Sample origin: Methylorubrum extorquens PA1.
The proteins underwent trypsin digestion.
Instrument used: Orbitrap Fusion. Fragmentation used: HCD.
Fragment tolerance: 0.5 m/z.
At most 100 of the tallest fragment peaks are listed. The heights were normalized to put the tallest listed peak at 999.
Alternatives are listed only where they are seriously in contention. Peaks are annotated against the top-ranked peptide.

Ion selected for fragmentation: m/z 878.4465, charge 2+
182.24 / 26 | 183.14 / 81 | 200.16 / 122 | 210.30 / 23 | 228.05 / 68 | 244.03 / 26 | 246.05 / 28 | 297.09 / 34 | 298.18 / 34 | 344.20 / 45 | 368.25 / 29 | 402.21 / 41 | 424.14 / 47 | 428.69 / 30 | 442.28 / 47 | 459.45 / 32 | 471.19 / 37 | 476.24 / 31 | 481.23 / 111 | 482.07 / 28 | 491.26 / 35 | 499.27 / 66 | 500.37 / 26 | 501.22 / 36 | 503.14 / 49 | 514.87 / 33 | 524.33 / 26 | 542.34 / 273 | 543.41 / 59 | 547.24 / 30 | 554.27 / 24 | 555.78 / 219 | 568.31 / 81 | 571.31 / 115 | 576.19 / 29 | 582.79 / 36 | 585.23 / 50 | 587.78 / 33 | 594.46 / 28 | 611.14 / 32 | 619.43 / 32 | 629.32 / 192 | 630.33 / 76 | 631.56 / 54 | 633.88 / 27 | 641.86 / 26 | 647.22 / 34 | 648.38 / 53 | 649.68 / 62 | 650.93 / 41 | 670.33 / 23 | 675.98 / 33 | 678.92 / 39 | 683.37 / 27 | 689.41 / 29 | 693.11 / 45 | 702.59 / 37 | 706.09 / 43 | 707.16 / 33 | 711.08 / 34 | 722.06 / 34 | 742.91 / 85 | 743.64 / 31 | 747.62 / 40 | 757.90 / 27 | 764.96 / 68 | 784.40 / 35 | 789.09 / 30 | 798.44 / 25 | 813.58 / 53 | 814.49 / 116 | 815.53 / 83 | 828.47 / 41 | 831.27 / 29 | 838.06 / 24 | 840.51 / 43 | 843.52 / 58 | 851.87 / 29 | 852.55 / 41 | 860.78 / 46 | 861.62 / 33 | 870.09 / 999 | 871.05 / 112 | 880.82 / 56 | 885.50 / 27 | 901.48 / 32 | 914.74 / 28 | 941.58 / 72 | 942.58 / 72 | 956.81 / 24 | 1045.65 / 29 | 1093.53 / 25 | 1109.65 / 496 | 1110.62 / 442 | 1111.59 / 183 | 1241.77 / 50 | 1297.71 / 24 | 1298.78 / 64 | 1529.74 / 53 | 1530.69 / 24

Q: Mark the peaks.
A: 542.34: y5; 813.58: y8 +AAE; 941.58: y10 +GA; 1109.65: y12 +PA; 555.78: y12^2+; 1297.71: y14 +GM; 814.49: y18^2+; 459.45: b5; 647.22: b7 +GM; 524.33: y5-18; 210.30: b2-18; 297.09: b3-18; 298.18: b3-17; 442.28: b5-17; 499.27: b6-17; 629.32: b7-18; 798.44: b9-17; 200.16: a2; 344.20: a4; 619.43: a7; 500.37: b6-17 M+1; 543.41: y5 M+1; 1110.62: y12 M+1

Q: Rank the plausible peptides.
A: QVSGSGMPAGAAAEPAKRA
Match probability: 0.98

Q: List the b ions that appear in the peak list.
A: b5 and b7.

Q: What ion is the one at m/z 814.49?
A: m/z 814.49, ion y18^2+, the last 18 residues (VSGSGMPAGAAAEPAKRA), charge 2+.

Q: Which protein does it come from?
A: Cytochrome b (BK022_01660, A0A1S1P505), residues 412 to 430 (shared; other genes: 1).